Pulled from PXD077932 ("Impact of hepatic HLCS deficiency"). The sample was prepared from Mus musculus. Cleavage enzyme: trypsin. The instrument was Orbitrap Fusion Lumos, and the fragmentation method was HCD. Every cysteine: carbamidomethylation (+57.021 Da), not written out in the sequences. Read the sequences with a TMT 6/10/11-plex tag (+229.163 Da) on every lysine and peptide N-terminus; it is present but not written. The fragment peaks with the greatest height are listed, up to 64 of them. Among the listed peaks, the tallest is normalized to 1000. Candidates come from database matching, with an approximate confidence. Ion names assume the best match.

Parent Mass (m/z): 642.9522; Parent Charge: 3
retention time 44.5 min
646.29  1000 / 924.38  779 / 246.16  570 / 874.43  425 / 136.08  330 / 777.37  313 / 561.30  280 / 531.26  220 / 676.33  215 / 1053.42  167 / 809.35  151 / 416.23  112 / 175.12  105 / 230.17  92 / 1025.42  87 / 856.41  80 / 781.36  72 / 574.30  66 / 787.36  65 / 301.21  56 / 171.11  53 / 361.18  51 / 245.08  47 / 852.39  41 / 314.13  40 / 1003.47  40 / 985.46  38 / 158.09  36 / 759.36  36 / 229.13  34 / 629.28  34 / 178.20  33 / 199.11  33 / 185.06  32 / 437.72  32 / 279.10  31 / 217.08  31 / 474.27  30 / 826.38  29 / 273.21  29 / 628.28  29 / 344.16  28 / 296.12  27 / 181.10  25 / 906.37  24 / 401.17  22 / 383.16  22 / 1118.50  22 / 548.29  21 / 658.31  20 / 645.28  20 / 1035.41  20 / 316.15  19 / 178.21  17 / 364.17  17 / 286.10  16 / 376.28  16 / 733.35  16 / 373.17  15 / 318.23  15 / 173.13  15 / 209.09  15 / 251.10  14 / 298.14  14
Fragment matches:
175.12  y1
246.16  y2
361.18  y3
181.10  y3^2
474.27  y4
561.30  y5
676.33  y6
777.37  y7
874.43  y8
437.72  y8^2
1003.47  y9
1118.50  y10
301.21  b1
416.23  b2
531.26  b3
646.29  b4
809.35  b5
924.38  b6
1053.42  b7
158.09  y1-NH3
229.13  y2-NH3
344.16  y3-NH3
658.31  y6-H2O
759.36  y7-H2O
856.41  y8-H2O
985.46  y9-H2O
628.28  b4-H2O
906.37  b6-H2O
1035.41  b7-H2O
273.21  a1
781.36  a5
1025.42  a7
171.11  int. PT-CO
199.11  int. PT
217.08  int. TD
245.08  int. DE
251.10  int. DY-CO
279.10  int. DY
296.12  int. PTD-H2O
298.14  int. DSL-H2O
314.13  int. PTD
316.15  int. DSL
401.17  int. PTDS
629.28  int. PTDSLD
136.08  imm Y
230.17  whole tag
Candidate: ADDDYDEPTDSLDAR
P(correct): 99%
Modifications: only the fixed ones
Theoretical neutral mass: 1925.8329 Da
Precursor mass error: +0.9 ppm
Backbone bonds with an ion: 14 of 14
Specificity: one end was not made by the enzyme
Stretches of unproven order: none